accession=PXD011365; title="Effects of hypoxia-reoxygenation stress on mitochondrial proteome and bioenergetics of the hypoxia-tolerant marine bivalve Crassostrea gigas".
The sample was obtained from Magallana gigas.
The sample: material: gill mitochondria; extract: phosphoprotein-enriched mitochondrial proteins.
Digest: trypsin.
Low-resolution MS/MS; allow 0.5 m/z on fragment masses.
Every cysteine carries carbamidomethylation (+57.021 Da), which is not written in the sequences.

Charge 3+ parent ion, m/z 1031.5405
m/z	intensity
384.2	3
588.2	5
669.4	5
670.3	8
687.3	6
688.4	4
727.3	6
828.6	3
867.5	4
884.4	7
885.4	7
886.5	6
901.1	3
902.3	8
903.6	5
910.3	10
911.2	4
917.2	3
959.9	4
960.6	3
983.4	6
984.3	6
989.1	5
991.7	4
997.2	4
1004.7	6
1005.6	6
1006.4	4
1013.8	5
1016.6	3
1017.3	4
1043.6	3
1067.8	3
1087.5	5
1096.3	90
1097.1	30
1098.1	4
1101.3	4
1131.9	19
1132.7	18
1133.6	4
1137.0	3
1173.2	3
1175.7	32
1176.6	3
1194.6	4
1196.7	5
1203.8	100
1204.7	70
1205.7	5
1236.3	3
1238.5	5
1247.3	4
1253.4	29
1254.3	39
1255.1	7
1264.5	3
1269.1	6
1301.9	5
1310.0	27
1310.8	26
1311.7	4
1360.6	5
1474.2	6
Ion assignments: 588.2 b5, 669.4 b6-H2O, 670.3 b6-NH3, 687.3 b6, 727.3 b7-NH3, 884.4 b9-H2O, 902.3 b9, 910.3 y17++, 1096.3 y20++, 1131.9 y21++ or b21++, 1203.8 y23++, 1253.4 y24++, 1310.0 y25++
Match: NTCVLVGSAPQFPHGIIDDIQAISELGLK
Reliability: 0.90
Runners-up: n/a
PTMs: only the fixed ones
Formula: C137H222N36O43S
Theoretical neutral mass: 3091.6012 Da
Error: -0.5 ppm
Intensity explained: 44%
Backbone bonds with an ion: 5 of 28
Order taken from the database: N1-V4, G7-A9, P10-F12, P13-K29